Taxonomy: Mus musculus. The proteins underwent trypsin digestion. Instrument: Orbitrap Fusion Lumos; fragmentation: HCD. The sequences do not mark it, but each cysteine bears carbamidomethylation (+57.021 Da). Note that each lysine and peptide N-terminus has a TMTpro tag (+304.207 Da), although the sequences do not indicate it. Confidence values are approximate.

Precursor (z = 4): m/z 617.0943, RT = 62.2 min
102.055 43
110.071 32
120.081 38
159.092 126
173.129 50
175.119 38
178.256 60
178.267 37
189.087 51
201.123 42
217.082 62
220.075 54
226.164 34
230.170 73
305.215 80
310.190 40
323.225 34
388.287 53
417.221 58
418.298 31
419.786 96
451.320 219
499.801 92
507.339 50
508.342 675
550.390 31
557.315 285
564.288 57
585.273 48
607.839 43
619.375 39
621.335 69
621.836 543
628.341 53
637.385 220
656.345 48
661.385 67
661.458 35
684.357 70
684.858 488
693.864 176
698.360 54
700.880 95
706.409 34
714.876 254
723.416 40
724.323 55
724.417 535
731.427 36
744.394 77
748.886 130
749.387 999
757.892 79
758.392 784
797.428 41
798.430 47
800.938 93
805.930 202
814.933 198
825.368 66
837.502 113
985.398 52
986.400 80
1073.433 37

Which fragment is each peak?
451.320 y1, 226.164 y1(2+), 508.342 y2, 637.385 y3, 724.417 y4, 837.502 y5, 419.786 b2(2+), 499.801 b3(2+), 557.315 b4(2+), 621.836 b5(2+), 714.876 b6(2+), 758.392 b7(2+), 814.933 b8(2+), 619.375 y3-H2O, 310.190 y3-H2O(2+), 706.409 y4-H2O, 749.387 b7-H2O(2+), 805.930 b8-H2O(2+), 173.129 internal-SI-CO, 189.087 internal-SE-CO, 201.123 internal-SI, 217.082 internal-SE, 102.055 Imm-E, 159.092 Imm-W, 305.215 whole tag

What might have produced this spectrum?
TKCDEWSIISEGK (prob. 99%)

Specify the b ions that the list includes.
b2, b3, b4, b5, b6, b7 and b8.